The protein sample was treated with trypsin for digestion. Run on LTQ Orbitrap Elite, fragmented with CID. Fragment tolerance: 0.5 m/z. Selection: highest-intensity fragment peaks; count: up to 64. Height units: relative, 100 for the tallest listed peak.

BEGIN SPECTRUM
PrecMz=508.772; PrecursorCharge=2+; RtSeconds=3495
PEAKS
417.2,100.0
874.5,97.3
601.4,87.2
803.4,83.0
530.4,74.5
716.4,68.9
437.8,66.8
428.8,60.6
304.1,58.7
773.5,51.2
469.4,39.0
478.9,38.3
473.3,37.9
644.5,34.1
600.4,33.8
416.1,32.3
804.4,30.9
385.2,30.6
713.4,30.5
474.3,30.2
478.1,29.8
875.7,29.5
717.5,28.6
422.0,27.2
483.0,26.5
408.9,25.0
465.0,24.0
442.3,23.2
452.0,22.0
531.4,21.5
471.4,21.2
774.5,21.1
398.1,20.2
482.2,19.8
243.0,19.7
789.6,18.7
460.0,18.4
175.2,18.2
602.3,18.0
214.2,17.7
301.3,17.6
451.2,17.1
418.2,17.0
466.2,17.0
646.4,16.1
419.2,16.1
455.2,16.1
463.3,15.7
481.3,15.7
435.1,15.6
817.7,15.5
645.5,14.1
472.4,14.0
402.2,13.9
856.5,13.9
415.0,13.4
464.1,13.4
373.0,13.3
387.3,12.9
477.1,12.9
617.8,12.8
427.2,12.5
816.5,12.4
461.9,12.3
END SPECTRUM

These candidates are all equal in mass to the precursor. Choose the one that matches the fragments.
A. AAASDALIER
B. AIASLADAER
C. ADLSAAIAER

A, namely AAASDALIER.

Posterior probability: 99%
Labelled peaks: {"y1": 175.2, "b3": 214.2, "b4 or y5++": 301.3, "y2": 304.1, "y7++": 402.2, "b5": 416.1, "y3": 417.2, "y3 isotope": 418.2, "y8++": 437.8, "y9++": 473.3, "y4": 530.4, "y4 isotope": 531.4, "b7": 600.4, "y5": 601.4, "y5 isotope": 602.3, "b8": 713.4, "y6": 716.4, "y6 isotope": 717.5, "y7": 803.4, "y7 isotope": 804.4, "y8-H2O": 856.5, "y8": 874.5, "y8 isotope": 875.7}